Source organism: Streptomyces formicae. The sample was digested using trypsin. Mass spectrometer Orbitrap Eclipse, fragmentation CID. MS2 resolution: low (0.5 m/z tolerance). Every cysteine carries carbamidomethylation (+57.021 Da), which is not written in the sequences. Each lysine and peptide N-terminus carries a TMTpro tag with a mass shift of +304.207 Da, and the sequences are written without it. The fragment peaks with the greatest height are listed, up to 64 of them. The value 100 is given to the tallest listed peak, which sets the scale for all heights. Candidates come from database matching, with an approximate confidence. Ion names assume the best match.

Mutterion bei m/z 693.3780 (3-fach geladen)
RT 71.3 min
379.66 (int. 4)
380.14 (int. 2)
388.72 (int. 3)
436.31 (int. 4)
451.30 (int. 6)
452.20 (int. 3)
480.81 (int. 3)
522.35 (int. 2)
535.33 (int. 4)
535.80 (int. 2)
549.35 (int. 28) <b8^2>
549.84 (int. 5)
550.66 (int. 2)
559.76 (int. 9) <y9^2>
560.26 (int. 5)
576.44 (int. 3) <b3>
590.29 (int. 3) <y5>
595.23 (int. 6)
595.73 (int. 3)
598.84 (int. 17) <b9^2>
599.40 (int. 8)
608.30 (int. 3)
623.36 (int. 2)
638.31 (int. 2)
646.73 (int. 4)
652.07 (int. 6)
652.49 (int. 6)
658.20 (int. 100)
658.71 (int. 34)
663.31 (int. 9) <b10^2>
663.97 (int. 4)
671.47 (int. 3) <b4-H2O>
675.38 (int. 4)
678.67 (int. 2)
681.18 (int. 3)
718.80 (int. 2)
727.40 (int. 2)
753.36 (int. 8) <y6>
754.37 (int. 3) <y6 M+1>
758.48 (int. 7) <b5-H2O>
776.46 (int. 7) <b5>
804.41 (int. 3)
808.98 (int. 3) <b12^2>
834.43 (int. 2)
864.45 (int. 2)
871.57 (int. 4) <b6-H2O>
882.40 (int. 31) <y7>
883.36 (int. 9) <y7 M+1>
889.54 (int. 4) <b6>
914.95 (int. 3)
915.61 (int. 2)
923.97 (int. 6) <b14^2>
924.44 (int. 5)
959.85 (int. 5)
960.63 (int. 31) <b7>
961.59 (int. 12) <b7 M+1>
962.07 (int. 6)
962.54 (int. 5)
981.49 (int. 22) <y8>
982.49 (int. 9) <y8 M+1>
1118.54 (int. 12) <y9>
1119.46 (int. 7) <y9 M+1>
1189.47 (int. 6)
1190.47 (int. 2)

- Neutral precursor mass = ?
  A neutral mass of 2077.112 Da follows from (m/z − 1.00728) × 3.

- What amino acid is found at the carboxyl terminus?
  R, arginine.

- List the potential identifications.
    GITISIAHVEYQTEGR: 99%

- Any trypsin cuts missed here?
  The peptide contains none.

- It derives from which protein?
  Elongation factor Tu (tuf, A0A291QDM5), residues 62 to 77.

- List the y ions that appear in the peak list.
  y5, y6, y7, y8 and y9.